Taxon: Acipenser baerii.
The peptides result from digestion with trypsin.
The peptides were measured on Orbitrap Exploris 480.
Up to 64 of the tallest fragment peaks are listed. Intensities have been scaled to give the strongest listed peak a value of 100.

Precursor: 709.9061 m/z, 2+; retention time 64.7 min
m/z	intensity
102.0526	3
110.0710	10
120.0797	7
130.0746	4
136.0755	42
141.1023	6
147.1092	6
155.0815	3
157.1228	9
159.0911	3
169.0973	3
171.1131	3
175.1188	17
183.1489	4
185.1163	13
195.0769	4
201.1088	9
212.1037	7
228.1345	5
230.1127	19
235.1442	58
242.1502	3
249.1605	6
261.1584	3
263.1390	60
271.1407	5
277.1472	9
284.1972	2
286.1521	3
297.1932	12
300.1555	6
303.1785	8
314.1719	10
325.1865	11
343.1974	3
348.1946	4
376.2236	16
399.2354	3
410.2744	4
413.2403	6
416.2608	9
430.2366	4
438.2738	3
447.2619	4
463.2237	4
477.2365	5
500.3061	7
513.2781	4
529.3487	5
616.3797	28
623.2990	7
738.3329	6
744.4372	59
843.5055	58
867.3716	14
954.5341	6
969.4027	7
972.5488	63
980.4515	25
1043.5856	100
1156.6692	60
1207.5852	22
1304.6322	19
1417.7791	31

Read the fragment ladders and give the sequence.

The neutral mass calculated from the precursor m/z 709.9061 and charge 2+ is 1417.798 Da.

y series, read from the C-terminus, starting from water plus a proton (19.018):
y1 175.1188: +156.1010 = R
y2 303.1785: +128.0597 = Q
y3 416.2608: +113.0823 = L/I
y4 529.3487: +113.0879 = L/I
y5 616.3797: +87.0310 = S
y6 744.4372: +128.0575 = Q
y7 843.5055: +99.0683 = V
y8 972.5488: +129.0433 = E
y9 1043.5856: +71.0368 = A
y10 1156.6692: +113.0836 = L/I
Subtract the last y ion from the whole peptide (MH+): 262.14 = a gap that may be V + Y (this step gives no order)

The b-ion series, read from the N-terminus, with a start of 1.007 (one proton):
b2 263.1390: +262.1317 = a gap that may be V + Y (this step gives no order)
b3 376.2236: +113.0846 = L/I
b4 447.2619: +71.0383 = A

Reading, N- to C-terminus: <262.1317>LAEVQSLLQR (unresolved stretches are given as masses). L = Leu or Ile.

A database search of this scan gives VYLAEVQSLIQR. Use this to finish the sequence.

The gap of 262.1317 is VY, calculated 262.132.
The whole peptide comes to 1417.793 Da, against 1417.798 measured.

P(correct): 0.99
Peak assignments: y1+ at 175.1188 | y2+ at 303.1785 | y3+ at 416.2608 | y4+ at 529.3487 | y5+ at 616.3797 | y6+ at 744.4372 | y7+ at 843.5055 | y8+ at 972.5488 | y9+ at 1043.5856 | y10+ at 1156.6692 | b2+ at 263.1390 | b3+ at 376.2236 | b4+ at 447.2619 | y2-NH3+ at 286.1521 | y3-NH3+ at 399.2354 | y8-H2O+ at 954.5341 | a2+ at 235.1442 | VQ internal at 228.1345 | IQ internal at 242.1502 | AEV internal at 300.1555 | LAE internal at 314.1719 | YLA internal at 348.1946 | LAEV internal at 413.2403 | YLAE internal at 477.2365 | imm(Y) at 136.0755